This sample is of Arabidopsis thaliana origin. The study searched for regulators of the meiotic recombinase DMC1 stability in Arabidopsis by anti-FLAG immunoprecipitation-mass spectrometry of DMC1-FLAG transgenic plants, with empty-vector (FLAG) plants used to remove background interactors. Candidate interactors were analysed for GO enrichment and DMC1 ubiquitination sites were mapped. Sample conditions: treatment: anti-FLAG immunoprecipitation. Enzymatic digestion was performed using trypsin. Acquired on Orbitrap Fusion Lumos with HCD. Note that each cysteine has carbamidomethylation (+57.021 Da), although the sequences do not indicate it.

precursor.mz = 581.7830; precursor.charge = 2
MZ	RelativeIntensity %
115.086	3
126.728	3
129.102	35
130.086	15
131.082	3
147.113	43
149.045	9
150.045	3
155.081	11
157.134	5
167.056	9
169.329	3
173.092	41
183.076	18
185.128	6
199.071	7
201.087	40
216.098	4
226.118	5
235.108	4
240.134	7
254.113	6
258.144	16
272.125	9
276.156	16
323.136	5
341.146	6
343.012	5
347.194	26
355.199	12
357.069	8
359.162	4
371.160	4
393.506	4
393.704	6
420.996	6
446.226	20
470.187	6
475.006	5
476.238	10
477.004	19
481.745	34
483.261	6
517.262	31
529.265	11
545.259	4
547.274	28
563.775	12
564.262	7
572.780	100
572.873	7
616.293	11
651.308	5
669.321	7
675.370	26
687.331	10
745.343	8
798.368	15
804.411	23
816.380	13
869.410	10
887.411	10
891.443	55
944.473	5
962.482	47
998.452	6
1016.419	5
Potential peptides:
1) EAASEKAEAEK (confidence 0.99)
Precursor mass error: +0.1 ppm | Backbone bonds with an ion: 10 of 10 | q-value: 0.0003 | Protein: Hypersensitive-induced response protein 2 (HIR2, Q9CAR7) | Protein's organism: Arabidopsis thaliana | Residues the ladder does not order: none
Fragment matches: 129.102 (y1-H2O), 130.086 (y1-NH3), 147.113 (y1), 173.092 (a2), 183.076 (b2-H2O), 201.087 (b2), 254.113 (b3-H2O), 258.144 (y2-H2O), 272.125 (b3), 276.156 (y2), 341.146 (b4-H2O), 347.194 (y3), 393.704 (y7-H2O++), 446.226 (y8++), 470.187 (b5-H2O), 476.238 (y4), 481.745 (y9++), 517.262 (y10++), 529.265 (y5-H2O), 547.274 (y5), 572.780 (prec-H2O++), 616.293 (b6), 669.321 (b7-H2O), 675.370 (y6), 687.331 (b7), 798.368 (b8-H2O), 804.411 (y7), 816.380 (b8), 869.410 (b9-H2O), 887.411 (b9), 891.443 (y8), 944.473 (y9-H2O), 962.482 (y9), 998.452 (b10-H2O)